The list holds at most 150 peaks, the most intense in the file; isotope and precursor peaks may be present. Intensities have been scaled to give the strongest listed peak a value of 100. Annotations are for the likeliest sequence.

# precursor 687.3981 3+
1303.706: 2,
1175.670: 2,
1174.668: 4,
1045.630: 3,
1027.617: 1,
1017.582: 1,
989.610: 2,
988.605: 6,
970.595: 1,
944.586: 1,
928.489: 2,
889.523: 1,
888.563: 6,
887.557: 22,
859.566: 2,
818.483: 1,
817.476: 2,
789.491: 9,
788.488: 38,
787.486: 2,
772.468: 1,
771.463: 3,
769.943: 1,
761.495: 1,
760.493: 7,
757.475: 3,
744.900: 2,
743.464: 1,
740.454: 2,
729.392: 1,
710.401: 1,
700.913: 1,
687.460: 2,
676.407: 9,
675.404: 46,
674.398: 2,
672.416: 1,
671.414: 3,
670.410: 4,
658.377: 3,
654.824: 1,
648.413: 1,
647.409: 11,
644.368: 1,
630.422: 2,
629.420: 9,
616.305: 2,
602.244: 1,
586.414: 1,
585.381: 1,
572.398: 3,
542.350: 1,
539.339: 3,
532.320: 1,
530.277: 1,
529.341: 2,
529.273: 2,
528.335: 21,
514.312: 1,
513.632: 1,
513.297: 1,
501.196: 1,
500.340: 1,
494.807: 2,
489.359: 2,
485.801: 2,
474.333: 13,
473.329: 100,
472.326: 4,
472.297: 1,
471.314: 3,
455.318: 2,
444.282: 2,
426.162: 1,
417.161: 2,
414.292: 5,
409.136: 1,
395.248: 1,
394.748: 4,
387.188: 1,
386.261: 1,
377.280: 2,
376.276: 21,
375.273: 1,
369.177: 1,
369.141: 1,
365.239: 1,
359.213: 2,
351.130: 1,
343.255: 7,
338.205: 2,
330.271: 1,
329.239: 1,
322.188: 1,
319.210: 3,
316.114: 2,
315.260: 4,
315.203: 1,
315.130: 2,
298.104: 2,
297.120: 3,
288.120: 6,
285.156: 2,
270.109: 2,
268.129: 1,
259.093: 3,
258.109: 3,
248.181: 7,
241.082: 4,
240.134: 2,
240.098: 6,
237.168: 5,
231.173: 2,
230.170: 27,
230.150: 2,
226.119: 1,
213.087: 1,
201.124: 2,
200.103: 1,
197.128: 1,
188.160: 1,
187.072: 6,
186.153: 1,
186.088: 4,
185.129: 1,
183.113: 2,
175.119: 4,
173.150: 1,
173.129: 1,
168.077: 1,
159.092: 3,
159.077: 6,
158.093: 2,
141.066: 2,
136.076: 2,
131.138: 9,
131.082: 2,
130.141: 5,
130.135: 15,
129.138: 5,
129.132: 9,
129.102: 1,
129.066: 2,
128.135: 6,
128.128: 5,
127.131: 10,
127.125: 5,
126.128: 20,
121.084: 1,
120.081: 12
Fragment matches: 376.276: y1 +K(+229.16), 473.329: y2 +P, 237.168: y2^2+, 572.398: y3 +V, 629.420: y4 +G, 757.475: y5 +Q, 343.255: b1 +(+229.16)-L, 414.292: b2 +A, 528.335: b3 +N, 675.404: b4 +F, 788.488: b5 +I, 887.557: b6 +V, 988.605: b7 +T, 1045.630: b8 +G, 1174.668: b9 +E, 1303.706: b10 +E, 455.318: y2-H2O, 740.454: y5-NH3, 658.377: b4-NH3, 771.463: b5-NH3, 970.595: b7-H2O, 1027.617: b8-H2O, 315.260: a1, 500.340: a3, 647.409: a4, 760.493: a5, 859.566: a6, 131.082: int TG-CO, 141.066: int TG-H2O, 158.093: int AN-CO, 159.077: int TG, 173.129: int VT-CO, 183.113: int VT-H2O, 186.088: int AN, 187.072: int GE, 197.128: int VP, 201.124: int VT, 240.098: int EQ-H2O, 241.082: int EE-H2O, 258.109: int EQ, 259.093: int EE, 270.109: int TGE-H2O, 285.156: int QGV, 288.120: int TGE, 297.120: int EQG-H2O, 298.104: int GEE-H2O, 315.130: int EQG, 316.114: int GEE, 387.188: int VTGE, 417.161: int TGEE, 120.081: F immonium, 230.170: intact tag, 126.128: reporter, 127.125: reporter, 127.131: reporter, 128.128: reporter, 128.135: reporter, 129.132: reporter, 129.138: reporter, 130.135: reporter, 130.141: reporter, 131.138: reporter, 121.084: F immonium M+1, 231.173: intact tag M+1, 377.280: y1 M+1, 474.333: y2 M+1, 529.341: b3 M+1, 630.422: y4 M+1, 648.413: a4 M+1, 676.407: b4 M+1, 761.495: a5 M+1, 772.468: b5-NH3 M+1, 789.491: b5 M+1, 888.563: b6 M+1, 989.610: b7 M+1, 1175.670: b9 M+1
Top candidate: (+229.16)-LANFIVTGEEQGVPK(+229.16)
Conf.: confident, 99%
Calculated mass: 2059.1719 Da; Bond coverage: 14 of 14; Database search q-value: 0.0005; Protein: Methylmalonyl-CoA mutase, mitochondrial (MMUT, P22033); Protein's organism: Homo sapiens; Cleavage: one end was not made by the enzyme; Residues the ladder does not order: none

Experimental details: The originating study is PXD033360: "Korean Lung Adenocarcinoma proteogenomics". Taxon: Homo sapiens. Sample details: material: lung tissue; clinical group: never-smoker lung adenocarcinoma without EGFR or ALK alteration; extract: tryptic peptides, high-pH reversed-phase fraction, global proteome; fraction: 12. Proteolytic enzyme: trypsin. Fragmentation: HCD; instrument: Q Exactive.